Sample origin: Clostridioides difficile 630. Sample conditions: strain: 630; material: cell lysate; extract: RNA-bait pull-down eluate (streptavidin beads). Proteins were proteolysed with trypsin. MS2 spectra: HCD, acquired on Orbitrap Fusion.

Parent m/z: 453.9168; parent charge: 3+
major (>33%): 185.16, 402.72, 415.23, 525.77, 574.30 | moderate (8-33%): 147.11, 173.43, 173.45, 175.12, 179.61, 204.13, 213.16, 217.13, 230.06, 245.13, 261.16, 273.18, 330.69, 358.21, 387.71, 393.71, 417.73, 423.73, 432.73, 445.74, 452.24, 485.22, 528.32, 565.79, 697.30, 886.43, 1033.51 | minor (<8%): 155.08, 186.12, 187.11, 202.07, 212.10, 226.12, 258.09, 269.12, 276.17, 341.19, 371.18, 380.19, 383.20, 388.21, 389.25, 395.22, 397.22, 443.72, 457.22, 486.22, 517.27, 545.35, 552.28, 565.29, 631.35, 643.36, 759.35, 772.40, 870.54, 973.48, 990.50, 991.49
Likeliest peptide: VIPFNEDRITR
Confidence in the match: 0.99
PTMs: none
Elemental formula: C60H98N18O18
Monoisotopic mass: 1358.7306 Da
Precursor mass error: -1.5 ppm
Bond coverage: 9 of 10
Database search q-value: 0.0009
Protein: Anaerobic ribonucleoside triphosphate reductase (nrdD, Q18CJ6)
Location: 12-22
Species: Clostridioides difficile
Measured neutral mass: 1358.729 Da
Residues the ladder does not order: V1-I2
Annotated peaks: 175.12 (y1) | 185.16 (a2) | 186.12 (y3-H2O^2) | 213.16 (b2) | 217.13 (int. PF-CO) | 245.13 (int. PF) | 273.18 (y4^2) | 276.17 (y2) | 330.69 (y5^2) | 383.20 (y9^3) | 389.25 (y3) | 395.22 (y6^2) | 443.72 (y7-NH3^2) | 452.24 (y7^2) | 525.77 (y8^2) | 528.32 (y4-NH3) | 545.35 (y4) | 565.29 (y9-H2O^2) | 565.79 (y9-NH3^2) | 574.30 (y9^2) | 643.36 (y5-NH3) | 759.35 (int. PFNEDR) | 772.40 (y6-NH3) | 886.43 (y7-NH3) | 1033.51 (y8-NH3)